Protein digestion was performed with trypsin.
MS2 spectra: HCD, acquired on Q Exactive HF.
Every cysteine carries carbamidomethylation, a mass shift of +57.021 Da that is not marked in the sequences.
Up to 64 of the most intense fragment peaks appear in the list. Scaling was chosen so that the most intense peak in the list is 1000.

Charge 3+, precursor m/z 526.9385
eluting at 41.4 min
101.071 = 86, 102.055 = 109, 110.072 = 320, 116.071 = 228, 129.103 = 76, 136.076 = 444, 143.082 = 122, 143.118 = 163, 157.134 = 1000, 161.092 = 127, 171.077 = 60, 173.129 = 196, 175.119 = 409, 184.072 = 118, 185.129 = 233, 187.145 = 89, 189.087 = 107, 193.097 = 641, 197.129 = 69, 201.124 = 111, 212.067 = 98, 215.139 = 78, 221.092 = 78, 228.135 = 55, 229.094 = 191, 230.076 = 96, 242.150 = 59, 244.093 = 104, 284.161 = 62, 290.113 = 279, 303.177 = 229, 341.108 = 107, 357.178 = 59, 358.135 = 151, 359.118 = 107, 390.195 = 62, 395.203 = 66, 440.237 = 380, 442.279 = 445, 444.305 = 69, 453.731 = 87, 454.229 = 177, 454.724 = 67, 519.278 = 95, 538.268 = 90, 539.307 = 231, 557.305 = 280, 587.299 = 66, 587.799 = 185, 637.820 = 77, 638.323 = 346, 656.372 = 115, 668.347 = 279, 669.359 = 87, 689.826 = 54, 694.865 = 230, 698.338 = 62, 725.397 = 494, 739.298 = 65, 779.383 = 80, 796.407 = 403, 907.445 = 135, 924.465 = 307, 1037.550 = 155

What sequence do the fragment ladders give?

The neutral mass calculated from the precursor m/z 526.9385 and charge 3+ is 1577.794 Da.

y ions: C-terminus first, starting mass water plus a proton (19.018):
y1 175.119: +156.101 = R
y2 303.177: +128.058 = Q
y3 440.237: +137.060 = H
y4 539.307: +99.070 = V
y5 668.347: +129.040 = E
y6 796.407: +128.060 = Q
y7 924.465: +128.058 = Q
y8 1037.550: +113.085 = L/I
The gap from the last y ion to the whole peptide (MH+) is 541.25, which corresponds to an unassigned stretch

Partial sequence: [gap 541.25]LQQEVHQR. Mass does not tell L from I, so L stands for either.

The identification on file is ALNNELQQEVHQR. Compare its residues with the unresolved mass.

Gap 541.25 -> ALNNE (541.250)
Peptide mass: 1577.791 Da (calculated).

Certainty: 0.99
Matched peaks: Imm-Q at 101.071, Imm-E at 102.055, Imm-H at 110.072, a2 at 157.134, y1 at 175.119, b2 at 185.129, internal LN at 228.135, internal NN at 229.094, internal LQ at 242.150, internal NE at 244.093, y2 at 303.177, internal NEL at 357.178, internal NNE at 358.135, y6-NH3++ at 390.195, b4-H2O at 395.203, y3 at 440.237, y7-H2O++ at 453.731, y8++ at 519.278, y4 at 539.307, y5 at 668.347, y6-NH3 at 779.383, y6 at 796.407, y7-NH3 at 907.445, y7 at 924.465, y8 at 1037.550